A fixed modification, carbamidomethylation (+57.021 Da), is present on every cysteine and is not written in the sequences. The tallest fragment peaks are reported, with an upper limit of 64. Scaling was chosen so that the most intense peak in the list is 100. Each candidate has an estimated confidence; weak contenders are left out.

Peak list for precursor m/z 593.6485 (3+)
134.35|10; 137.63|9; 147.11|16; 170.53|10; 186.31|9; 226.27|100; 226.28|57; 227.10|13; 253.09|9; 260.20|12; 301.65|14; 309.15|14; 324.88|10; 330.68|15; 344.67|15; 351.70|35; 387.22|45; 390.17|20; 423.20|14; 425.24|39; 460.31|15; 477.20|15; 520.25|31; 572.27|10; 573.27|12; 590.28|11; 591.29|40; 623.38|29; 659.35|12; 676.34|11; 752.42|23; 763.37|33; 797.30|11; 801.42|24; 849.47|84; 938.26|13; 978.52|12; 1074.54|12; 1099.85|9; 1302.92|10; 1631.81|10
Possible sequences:
1. APGLHDPIEPEYSILK - confident
Molecular formula: C82H127N19O25
Precursor error: -0.8 ppm
Intensity explained: 46%
Cleavages seen: 9 of 15
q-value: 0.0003
From protein: Low-CO2 inducible protein LCIC (LciC, Q75NZ1)
Neutral mass: 1777.924 Da
Peak annotations: 147.11 -> y1, 260.20 -> y2, 344.67 -> b7^2+, 390.17 -> int. PEY, 423.20 -> int. GLHD, 425.24 -> y7^2+, 460.31 -> y4, 477.20 -> int. PEYS, 520.25 -> int. PGLHD, 573.27 -> b6-H2O, 590.28 -> int. PEYSI, 591.29 -> b6, 623.38 -> y5, 752.42 -> y6, 801.42 -> b8, 849.47 -> y7, 978.52 -> y8

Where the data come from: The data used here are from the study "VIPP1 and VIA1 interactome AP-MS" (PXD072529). The study covers Synechocystis sp. PCC 6803 and Chlamydomonas reinhardtii. The sample: extract: co-immunoprecipitation eluate, in-gel trypsin digest. The peptides come from proteins digested with trypsin. The experiment used HCD for fragmentation.